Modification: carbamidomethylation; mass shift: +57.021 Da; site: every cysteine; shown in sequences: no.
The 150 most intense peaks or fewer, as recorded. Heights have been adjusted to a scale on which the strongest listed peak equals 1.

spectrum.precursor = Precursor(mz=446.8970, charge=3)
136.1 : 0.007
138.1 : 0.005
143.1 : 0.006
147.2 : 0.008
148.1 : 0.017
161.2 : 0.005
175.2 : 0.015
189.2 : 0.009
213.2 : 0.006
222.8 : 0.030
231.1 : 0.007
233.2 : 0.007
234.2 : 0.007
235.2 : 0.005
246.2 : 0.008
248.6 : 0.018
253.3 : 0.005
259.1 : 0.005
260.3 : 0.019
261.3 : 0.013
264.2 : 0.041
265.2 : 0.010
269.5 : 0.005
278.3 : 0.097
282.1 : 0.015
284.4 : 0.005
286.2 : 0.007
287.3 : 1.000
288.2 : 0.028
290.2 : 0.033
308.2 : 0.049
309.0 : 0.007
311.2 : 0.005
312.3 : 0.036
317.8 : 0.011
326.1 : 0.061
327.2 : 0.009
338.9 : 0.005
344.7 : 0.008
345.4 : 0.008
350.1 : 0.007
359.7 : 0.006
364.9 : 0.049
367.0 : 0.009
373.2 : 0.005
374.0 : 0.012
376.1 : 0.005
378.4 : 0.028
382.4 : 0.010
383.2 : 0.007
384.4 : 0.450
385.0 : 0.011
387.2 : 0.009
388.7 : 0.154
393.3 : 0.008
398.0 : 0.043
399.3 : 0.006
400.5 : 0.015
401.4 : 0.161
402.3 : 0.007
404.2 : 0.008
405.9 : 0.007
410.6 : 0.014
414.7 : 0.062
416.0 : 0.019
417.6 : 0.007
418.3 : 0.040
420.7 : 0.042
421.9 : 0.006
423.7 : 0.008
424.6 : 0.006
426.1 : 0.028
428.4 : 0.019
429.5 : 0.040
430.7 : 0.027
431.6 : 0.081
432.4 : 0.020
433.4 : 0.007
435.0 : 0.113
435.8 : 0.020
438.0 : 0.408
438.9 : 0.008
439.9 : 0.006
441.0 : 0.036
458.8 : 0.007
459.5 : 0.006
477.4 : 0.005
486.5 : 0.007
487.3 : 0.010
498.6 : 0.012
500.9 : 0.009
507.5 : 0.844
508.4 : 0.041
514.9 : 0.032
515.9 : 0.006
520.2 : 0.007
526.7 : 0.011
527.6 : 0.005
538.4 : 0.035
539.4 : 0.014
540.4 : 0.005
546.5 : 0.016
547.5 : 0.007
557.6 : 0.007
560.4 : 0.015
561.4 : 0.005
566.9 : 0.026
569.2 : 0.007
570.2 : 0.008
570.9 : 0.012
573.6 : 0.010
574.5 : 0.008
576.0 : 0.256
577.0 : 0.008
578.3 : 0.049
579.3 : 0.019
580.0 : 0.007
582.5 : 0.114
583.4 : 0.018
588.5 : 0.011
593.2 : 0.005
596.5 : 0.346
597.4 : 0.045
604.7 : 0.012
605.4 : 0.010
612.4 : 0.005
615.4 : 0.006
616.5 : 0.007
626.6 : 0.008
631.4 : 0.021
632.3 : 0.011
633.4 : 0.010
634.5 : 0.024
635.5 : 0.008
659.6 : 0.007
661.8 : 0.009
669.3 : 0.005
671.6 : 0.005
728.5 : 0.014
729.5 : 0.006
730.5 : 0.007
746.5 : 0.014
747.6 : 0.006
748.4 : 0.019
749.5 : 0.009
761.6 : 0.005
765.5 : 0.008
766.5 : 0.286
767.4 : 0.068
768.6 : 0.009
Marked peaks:
ion	m/z
y4++	287.3
y6++ +LD	401.4
y8++ +PD	507.5
y9++ +H	576.0
b5+	538.4
b7+ +LD	766.5
b10++ +ERI	582.5
b3-H2O+	308.2
b5+ isotope	539.4
b7+ isotope	767.4
Sequence: STHPDLDERIR
How sure: near certain, 99%
Mods: none
Matched intensity: 45%
Bond coverage: 5 of 10
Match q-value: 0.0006
From protein: Protease HtpX homolog (htpX, O31657)
Protein's organism: Bacillus subtilis
Specificity: one end was not made by the enzyme

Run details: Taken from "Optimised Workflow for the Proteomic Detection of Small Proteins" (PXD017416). Material from Bacillus subtilis subsp. subtilis str. 168 was analysed. Sample conditions: strain: 168 trp+; material: cells (intracellular proteins); extract: Lys-C digest; method: LTQ Orbitrap Elite, CID. Fragmentation type: CID. Fragment tolerance: 0.5 m/z.